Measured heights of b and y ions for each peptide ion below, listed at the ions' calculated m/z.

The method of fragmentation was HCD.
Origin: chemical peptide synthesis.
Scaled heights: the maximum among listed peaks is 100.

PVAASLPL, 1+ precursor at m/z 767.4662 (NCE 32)
```text
m/z 197.1284 I 45 <b2>
m/z 229.1547 I 60 <y2>
m/z 268.1656 I 100 <b3>
m/z 339.2027 I 92 <b4>
m/z 342.2387 I 10 <y3>
m/z 426.2347 I 90 <b5>
m/z 539.3188 I 29 <b6>
m/z 636.3715 I 3 <b7>
```

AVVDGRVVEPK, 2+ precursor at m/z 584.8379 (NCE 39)
```text
m/z 147.1128 I 29 <y1>
m/z 171.1128 I 37 <b2>
m/z 244.1656 I 100 <y2>
m/z 270.1812 I 2 <b3>
m/z 373.2082 I 2 <y3>
m/z 385.2082 I 2 <b4>
m/z 392.7374 I 7 <y7^2+>
m/z 450.2509 I 2 <y8^2+>
m/z 472.2766 I 2 <y4>
m/z 499.7851 I 7 <y9^2+>
m/z 549.3193 I 1 <y10^2+>
m/z 571.3450 I 2 <y5>
m/z 598.3307 I 18 <b6>
m/z 697.3992 I 11 <b7>
m/z 784.4676 I 33 <y7>
m/z 796.4676 I 17 <b8>
m/z 899.4945 I 35 <y8>
m/z 925.5101 I 69 <b9>
m/z 998.5629 I 51 <y9>
m/z 1097.6313 I 2 <y10>
```

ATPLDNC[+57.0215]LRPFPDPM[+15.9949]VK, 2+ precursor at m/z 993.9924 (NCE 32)
```text
m/z 147.1128 I 13 <y1>
m/z 173.0921 I 4 <b2>
m/z 246.1812 I 14 <y2>
m/z 270.1448 I 3 <b3>
m/z 393.2166 I 5 <y3>
m/z 490.2694 I 97 <y4>
m/z 605.2963 I 2 <y5>
m/z 702.3491 I 5 <y6>
m/z 745.3682 I 8 <y12^2+>
m/z 802.8816 I 3 <y13^2+>
m/z 849.4175 I 2 <y7>
m/z 907.9500 I 32 <y15^2+>
m/z 946.4703 I 5 <y8>
m/z 958.4739 I 3 <y16^2+>
m/z 1041.5146 I 13 <b9>
m/z 1102.5714 I 5 <y9>
m/z 1285.6357 I 8 <b11>
m/z 1489.7290 I 3 <y12>
m/z 1497.7155 I 100 <b13>
m/z 1604.7560 I 5 <y13>
```

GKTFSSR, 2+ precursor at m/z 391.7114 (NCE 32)
```text
m/z 175.1190 I 24 <y1>
m/z 186.1237 I 30 <b2>
m/z 262.1510 I 4 <y2>
m/z 287.1714 I 4 <b3>
m/z 349.1830 I 17 <y3>
m/z 363.2007 I 2 <y6^2+>
m/z 496.2514 I 43 <y4>
m/z 597.2991 I 100 <y5>
```